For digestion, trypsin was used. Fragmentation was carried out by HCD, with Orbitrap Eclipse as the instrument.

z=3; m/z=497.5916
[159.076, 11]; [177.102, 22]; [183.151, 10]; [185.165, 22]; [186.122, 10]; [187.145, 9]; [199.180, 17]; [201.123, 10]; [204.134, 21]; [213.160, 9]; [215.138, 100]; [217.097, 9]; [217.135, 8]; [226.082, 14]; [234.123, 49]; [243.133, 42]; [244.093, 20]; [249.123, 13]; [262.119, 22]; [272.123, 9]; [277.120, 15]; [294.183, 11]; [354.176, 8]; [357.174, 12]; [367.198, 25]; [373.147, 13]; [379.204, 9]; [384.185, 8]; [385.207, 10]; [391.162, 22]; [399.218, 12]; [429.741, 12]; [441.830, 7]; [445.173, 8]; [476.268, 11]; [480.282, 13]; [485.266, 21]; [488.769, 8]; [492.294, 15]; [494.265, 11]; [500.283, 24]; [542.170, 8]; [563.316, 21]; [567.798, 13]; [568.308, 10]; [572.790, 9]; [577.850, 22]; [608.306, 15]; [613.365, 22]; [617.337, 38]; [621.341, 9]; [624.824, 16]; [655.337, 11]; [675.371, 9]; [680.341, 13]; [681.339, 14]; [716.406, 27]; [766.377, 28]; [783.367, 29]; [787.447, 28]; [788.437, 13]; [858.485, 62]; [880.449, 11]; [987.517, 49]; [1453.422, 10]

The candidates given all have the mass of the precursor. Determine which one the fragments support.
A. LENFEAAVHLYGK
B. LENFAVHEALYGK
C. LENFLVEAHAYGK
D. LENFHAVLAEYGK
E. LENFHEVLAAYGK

LENFEAAVHLYGK (A). For the b and y ions, the match counts are 14 for A, 9 for B, 10 for C, 8 for D and 8 for E.

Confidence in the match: very high
Fragment assignments: y2 +GK (204.13) | y3 +Y (367.20) | y4 +L (480.28) | y5 +H (617.34) | y6 +V (716.41) | y7 +A (787.45) | y8 +A (858.49) | y8++ (429.74) | y9 +E (987.52) | y9++ (494.27) | y10++ +F (567.80) | y11++ +N (624.82) | b2 +LE (243.13) | b3 +N (357.17) | y2-H2O (186.12) | y9-H2O++ (485.27) | y12-H2O++ (680.34) | a2 (215.14) | int(EN-H2O) (226.08) | int(NF-CO) (234.12) | int(EN) (244.09) | int(FE-CO) (249.12) | int(NF) (262.12) | int(EAA) (272.12) | int(FE) (277.12) | int(ENF-H2O) (373.15) | int(AAVH) (379.20) | int(ENF) (391.16)